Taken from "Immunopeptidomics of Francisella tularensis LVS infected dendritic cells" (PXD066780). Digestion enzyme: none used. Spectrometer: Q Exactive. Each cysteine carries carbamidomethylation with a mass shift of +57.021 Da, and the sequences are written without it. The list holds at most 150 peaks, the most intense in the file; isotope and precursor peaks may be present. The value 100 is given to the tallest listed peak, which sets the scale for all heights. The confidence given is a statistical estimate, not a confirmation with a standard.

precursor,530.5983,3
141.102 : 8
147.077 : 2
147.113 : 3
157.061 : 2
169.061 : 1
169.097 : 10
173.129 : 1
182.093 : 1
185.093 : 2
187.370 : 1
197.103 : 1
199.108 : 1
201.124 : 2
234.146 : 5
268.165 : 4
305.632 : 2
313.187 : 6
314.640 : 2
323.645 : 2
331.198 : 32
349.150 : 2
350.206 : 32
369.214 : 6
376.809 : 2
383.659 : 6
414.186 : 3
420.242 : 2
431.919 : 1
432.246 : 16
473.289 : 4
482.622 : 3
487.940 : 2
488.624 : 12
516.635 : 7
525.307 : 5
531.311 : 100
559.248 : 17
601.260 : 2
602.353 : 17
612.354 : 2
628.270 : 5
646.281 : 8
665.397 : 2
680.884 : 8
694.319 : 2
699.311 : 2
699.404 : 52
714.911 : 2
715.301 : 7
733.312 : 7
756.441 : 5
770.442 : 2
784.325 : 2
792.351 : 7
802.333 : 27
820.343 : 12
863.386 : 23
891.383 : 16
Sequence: GRETDSSSAPAVTPSK
Est. probability: 99%
Monoisotopic mass: 1588.7693 Da | Share of listed intensity explained: 64% | Backbone bonds with an ion: 10 of 15 | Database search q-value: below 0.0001 | Protein match: Ubiquitin carboxyl-terminal hydrolase 14 (Usp14, Q9JMA1) | Residues: 223-238 | Species: Mus musculus
Ion assignments: 699.404 is y_7, 331.198 is y_3, 350.206 is y_7(2+), 802.333 is b_8-H2O, 863.386 is a_9, 559.248 is b_5, 602.353 is y_6, 432.246 is y_4, 891.383 is b_9, 820.343 is b_8, 169.097 is int AP, 141.102 is int AP-CO, 646.281 is b_6, 792.351 is a_8, 733.312 is b_7, 715.301 is b_7-H2O, 313.187 is y_3-H2O, 369.214 is int PAVT, 628.270 is b_6-H2O, 234.146 is y_2, 268.165 is int PAV, 147.113 is y_1, 185.093 is int PS, 770.442 is y_8, 323.645 is b_6(2+), 314.640 is b_6-H2O(2+), 201.124 is int VT, 197.103 is b_2-NH3, 199.108 is int TP, 173.129 is int VT-CO